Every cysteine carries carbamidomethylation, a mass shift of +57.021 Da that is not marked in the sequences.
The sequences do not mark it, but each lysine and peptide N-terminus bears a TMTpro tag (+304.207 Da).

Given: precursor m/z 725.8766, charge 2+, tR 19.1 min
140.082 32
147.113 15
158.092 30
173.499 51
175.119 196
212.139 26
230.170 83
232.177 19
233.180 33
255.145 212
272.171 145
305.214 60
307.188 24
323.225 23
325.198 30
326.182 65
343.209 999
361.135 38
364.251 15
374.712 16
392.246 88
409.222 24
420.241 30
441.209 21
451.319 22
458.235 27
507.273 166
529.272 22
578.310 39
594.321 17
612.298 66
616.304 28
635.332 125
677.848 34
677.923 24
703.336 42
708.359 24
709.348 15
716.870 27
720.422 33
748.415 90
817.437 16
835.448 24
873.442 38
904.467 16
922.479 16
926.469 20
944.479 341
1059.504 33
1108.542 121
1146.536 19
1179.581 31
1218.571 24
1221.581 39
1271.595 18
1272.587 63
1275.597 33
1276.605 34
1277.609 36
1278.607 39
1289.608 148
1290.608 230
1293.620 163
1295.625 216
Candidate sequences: {"SDAGISSADAPR": "near certain"}
Mods: only the fixed ones
Molecular formula: C53[13C]7H100N16[15N]2O23
Theoretical neutral mass: 1449.7384 Da
Mass error: +0.2 ppm
Share of listed intensity explained: 66%
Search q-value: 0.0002
Protein: Leucine rich repeat neuronal 6A, isoform CRA_a (Lingo1, A6J4R0)
Residues: 602-613
Matched peaks:
158.09 y1-NH3+
175.12 y1+
255.15 y2-NH3+
272.17 y2+
305.21 tag ion
325.20 y3-H2O+
326.18 y3-NH3+
343.21 y3+
361.14 int SSAD
364.25 a1+
392.25 b1+
441.21 y4-NH3+
458.24 y4+
507.27 b2+
529.27 y5+
578.31 b3+
616.30 y6+
635.33 b4+
703.34 y7+
716.87 precursor-H2O++
720.42 a5+
748.42 b5+
817.44 b6-H2O+
835.45 b6+
873.44 y9+
904.47 b7-H2O+
922.48 b7+
926.47 y10-H2O+
944.48 y10+
1059.50 y11+
1108.54 b9+
1179.58 b10+

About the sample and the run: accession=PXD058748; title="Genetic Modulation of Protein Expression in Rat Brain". organism=Rattus norvegicus. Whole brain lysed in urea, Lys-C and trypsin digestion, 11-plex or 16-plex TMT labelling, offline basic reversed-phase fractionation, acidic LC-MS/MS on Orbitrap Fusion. Recorded for this sample: material: whole brain. Digestion was done with trypsin. The spectra come from Orbitrap Fusion, and fragmentation was by HCD.